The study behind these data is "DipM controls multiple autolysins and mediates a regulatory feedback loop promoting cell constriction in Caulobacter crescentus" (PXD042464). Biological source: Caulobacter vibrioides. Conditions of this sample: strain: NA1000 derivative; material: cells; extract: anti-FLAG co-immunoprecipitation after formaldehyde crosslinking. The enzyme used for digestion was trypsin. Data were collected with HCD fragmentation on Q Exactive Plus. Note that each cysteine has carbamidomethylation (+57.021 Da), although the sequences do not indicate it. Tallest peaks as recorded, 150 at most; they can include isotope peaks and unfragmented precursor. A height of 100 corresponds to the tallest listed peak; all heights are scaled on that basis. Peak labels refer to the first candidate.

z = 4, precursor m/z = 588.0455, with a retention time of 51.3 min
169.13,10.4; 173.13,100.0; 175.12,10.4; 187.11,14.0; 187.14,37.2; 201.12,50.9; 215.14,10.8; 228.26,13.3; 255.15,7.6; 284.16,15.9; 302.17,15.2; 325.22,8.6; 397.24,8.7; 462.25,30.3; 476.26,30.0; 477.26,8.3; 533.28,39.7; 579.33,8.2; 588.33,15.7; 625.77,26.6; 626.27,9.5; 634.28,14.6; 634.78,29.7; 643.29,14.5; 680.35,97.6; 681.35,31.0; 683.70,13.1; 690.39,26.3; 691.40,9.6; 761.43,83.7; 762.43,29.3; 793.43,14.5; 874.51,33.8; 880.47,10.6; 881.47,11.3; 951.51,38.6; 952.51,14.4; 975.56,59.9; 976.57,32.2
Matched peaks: 175.12 is y1, 462.25 is y3, 476.26 is y8++, 533.28 is y4, 634.28 is b12-H2O++, 634.78 is b12-NH3++, 643.29 is b12++, 680.35 is y5, 681.35 is y5 M+1, 793.43 is y6, 880.47 is y7, 881.47 is y7 M+1, 951.51 is y8, 952.51 is y8 M+1
Potential peptides: {"QHQKGESTSTNSIASIFAWTR": 0.90}
Molecular formula: C101H157N31O34 | Error: +0.8 ppm | Intensity explained: 37% | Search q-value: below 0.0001 | Taxon: Caulobacter vibrioides | Neutral mass: 2348.153 Da | Residues whose order the peaks leave open: Q1-S12, W19-T20
Looks chimeric with: TVTIATLGFPR (2+, m/z 588.34): 201.12 is b2, 302.17 is b3, 690.39 is y6, 761.43 is y7, 874.51 is y8, 975.56 is y9